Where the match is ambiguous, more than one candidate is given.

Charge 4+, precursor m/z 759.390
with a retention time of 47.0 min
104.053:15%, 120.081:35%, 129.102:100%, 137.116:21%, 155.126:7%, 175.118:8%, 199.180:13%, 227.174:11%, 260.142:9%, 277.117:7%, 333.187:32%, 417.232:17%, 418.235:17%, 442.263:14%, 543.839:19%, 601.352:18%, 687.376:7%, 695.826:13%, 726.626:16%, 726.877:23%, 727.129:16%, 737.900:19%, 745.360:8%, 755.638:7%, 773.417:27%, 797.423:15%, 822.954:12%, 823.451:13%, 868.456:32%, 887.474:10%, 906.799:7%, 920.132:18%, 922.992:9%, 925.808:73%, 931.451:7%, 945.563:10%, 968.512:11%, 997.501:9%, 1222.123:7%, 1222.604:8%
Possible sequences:
1. MKGDYYRYLAEVATGDDKKRIIDSAR: 99%
Mods: none
Formula: C132H212N38O42S
Calculated monoisotopic mass: 3033.5342 Da
Matched intensity: 59%
Bond coverage: 14 of 25
Protein's organism: Homo sapiens
Order taken from the database: Y5-L9, G15-D16, K18-D23, S24-A25
Fragment matches: {"175.12": "y1 +R", "333.19": "y3 +SA", "543.84": "y9 2+", "601.35": "y10 2+ +D", "687.38": "y12 2+ +GD", "737.90": "y13 2+ +T", "773.42": "y14 2+ +A", "822.95": "y15 2+ +V", "887.47": "y16 2+ +E", "922.99": "y17 2+ +A", "868.46": "y22 3+", "906.80": "y23 3+ +D", "925.81": "y24 3+ +G", "968.51": "y25 3+ +K", "726.63": "y25 4+", "260.14": "b2 +MK", "695.83": "b11 2+", "745.36": "b12 2+ +V", "199.18": "II-CO internal", "227.17": "II internal", "104.05": "M immonium", "726.88": "y25 4+ isotope", "727.13": "y25 4+ 2nd isotope", "823.45": "y15 2+ isotope"}

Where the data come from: The sample comes from Homo sapiens. Sample details: material: cell lysate; method: SILAC, Q Exactive; silac pair: MCF-10A vs MCF-7. The protein sample was treated with trypsin for digestion. Spectra were acquired by HCD fragmentation.